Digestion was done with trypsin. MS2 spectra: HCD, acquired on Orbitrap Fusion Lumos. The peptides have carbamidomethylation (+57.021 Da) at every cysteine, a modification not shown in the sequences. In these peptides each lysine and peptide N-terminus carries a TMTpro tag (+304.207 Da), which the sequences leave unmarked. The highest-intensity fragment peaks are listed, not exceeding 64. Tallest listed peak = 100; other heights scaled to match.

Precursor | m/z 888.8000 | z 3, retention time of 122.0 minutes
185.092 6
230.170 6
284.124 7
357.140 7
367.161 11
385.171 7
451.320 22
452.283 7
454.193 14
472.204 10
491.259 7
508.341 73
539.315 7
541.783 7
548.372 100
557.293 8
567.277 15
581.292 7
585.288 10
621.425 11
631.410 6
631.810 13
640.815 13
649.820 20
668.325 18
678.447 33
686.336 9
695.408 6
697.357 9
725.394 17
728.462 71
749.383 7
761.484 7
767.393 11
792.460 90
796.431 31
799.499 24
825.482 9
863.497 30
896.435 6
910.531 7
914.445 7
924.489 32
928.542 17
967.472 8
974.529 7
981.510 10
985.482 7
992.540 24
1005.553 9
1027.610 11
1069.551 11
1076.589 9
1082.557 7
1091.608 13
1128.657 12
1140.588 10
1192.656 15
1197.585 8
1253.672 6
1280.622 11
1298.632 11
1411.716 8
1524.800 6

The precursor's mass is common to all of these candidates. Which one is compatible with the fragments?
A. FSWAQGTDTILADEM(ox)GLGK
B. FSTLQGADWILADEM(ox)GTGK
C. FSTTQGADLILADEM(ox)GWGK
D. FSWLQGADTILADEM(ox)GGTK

Answer: A

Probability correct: 0.99
Ions assigned: y1 at 451.320, b1 at 452.283, y2 at 508.341, b2 at 539.315, y3 at 621.425, y4 at 678.447, b3 at 725.394, y5-CH4SO at 761.484, b4 at 796.431, y5 at 825.482, b5 at 924.489, b6 at 981.510, y7-CH4SO at 1005.553, y7 at 1069.551, y8-CH4SO at 1076.589, b7 at 1082.557, y8 at 1140.588, b8 at 1197.585, y9 at 1253.672, b9-H2O at 1280.622, b9 at 1298.632, b10 at 1411.716, b11 at 1524.800